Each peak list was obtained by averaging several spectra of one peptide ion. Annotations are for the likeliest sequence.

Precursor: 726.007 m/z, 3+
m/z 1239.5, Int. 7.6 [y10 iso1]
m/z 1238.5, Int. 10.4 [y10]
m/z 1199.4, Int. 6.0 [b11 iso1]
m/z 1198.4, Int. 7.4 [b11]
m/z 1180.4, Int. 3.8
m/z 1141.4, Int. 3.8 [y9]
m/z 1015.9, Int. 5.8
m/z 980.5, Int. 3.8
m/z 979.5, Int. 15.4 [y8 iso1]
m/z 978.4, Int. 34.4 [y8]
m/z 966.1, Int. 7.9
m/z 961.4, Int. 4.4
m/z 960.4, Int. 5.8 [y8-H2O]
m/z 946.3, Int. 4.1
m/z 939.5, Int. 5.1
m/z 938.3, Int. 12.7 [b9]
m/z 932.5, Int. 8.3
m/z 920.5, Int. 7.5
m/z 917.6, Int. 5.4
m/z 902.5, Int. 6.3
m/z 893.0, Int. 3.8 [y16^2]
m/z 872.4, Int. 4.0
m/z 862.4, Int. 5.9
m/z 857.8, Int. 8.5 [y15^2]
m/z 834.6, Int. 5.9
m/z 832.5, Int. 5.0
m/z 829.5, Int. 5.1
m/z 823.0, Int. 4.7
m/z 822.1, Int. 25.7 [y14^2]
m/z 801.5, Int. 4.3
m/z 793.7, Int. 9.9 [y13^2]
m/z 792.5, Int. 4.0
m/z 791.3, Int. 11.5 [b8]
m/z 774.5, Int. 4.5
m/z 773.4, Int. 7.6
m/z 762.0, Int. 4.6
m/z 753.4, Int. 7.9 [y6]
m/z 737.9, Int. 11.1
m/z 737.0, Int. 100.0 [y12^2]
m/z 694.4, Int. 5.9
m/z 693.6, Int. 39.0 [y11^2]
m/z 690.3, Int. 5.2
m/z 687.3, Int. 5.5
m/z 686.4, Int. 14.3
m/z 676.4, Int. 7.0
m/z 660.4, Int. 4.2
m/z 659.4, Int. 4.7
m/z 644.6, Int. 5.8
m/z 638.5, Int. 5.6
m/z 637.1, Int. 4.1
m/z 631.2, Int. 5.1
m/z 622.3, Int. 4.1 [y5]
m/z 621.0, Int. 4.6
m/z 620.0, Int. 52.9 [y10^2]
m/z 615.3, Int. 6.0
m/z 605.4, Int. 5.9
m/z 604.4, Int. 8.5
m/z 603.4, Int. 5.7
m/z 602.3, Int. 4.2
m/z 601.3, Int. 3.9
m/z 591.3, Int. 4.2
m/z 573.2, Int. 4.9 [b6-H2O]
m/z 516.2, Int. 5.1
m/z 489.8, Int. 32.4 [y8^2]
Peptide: EFDAAGISFPYPQMDVNFK 99%
Mods: none; Explained intensity: 62%; Cleavages seen: 11 of 18; Protein match: Small-conductance mechanosensitive channel (mscS, P0C0S1); Residues: 260-278; Organism: Escherichia coli; Stretches of unproven order: E1-D3, P12-Q13, D15-K19

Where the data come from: Derived from Escherichia coli. Fragmentation was carried out by CID. Expect fragment mass errors of up to 0.5 m/z.